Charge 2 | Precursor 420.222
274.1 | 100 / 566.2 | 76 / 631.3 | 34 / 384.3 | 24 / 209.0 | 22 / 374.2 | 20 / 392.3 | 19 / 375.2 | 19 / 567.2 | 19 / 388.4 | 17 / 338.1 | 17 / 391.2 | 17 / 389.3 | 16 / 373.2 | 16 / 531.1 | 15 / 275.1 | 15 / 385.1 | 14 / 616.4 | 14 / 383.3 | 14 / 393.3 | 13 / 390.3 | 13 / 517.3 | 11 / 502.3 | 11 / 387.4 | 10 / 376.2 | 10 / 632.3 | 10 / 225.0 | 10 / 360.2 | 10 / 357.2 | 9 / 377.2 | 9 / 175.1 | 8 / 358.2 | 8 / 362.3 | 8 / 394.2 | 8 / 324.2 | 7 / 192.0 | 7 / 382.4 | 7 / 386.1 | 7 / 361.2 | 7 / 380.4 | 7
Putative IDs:
  AHELDVR: 99%
Modified residues: none | Monoisotopic mass: 838.4297 Da | Explained intensity: 45% | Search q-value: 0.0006 | Protein match: 60S ribosomal protein L32 (TCDM_14427, V5ATH5) | Taxon: Trypanosoma cruzi | Precursor neutral mass: 838.429 Da | Order not fixed by the main ion series: A1-H2, L4-D5
Identified fragments: 175.1 [y1] | 274.1 [y2] | 502.3 [y4] | 631.3 [y5] | 209.0 [b2] | 338.1 [b3] | 566.2 [b5] | 192.0 [b2-NH3] | 567.2 [b5 13C] | 632.3 [y5 13C]

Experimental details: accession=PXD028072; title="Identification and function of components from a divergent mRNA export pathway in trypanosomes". The sample originates from Trypanosoma cruzi Dm28c. Conditions of this sample: strain: Dm28c; treatment: pull-down bait TcSub2. Proteolysis was carried out with trypsin. Note that the instrument was LTQ Orbitrap XL ETD. Expect fragment mass errors of up to 0.5 m/z.